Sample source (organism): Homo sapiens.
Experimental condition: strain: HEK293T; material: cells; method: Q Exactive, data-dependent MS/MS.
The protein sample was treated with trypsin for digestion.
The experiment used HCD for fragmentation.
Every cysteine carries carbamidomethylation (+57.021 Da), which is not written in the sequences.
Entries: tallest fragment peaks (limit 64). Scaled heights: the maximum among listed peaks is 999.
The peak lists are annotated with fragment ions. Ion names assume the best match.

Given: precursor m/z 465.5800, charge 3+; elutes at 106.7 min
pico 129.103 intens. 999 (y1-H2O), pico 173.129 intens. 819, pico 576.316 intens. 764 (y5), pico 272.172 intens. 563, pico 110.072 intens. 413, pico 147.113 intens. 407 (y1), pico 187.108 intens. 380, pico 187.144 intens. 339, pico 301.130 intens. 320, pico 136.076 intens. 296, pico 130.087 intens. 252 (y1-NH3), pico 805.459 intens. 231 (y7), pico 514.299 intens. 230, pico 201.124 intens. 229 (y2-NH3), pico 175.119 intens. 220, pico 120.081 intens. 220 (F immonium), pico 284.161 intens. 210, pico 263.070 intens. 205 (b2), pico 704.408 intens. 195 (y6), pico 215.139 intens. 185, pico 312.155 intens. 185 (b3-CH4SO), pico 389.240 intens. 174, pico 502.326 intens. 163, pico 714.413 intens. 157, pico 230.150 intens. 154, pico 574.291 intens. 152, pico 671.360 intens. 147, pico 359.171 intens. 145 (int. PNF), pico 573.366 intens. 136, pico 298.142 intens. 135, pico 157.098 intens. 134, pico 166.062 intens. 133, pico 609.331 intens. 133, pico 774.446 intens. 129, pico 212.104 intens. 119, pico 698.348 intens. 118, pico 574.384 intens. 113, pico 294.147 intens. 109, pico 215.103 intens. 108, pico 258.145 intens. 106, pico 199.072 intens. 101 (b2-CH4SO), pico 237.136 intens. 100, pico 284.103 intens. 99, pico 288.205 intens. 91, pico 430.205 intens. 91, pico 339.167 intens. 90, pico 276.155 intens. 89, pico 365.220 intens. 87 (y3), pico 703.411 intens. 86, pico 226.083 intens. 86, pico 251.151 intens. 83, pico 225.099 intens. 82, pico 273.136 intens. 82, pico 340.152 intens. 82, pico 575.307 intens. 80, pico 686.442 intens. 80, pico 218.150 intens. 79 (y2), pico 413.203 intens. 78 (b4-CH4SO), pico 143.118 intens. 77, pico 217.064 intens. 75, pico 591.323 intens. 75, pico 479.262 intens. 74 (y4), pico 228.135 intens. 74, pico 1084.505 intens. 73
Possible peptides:
* M(ox)DITLTKPNFAK (probable)
Modified residues: oxidation on M1; Precursor mass error: -6.7 ppm; Explained intensity: 35%; Backbone bonds with an ion: 8 of 11; Protein match: Zinc finger CCCH domain-containing protein 6 (ZC3H6, P61129); Protein's organism: Homo sapiens; Precursor neutral mass: 1393.718 Da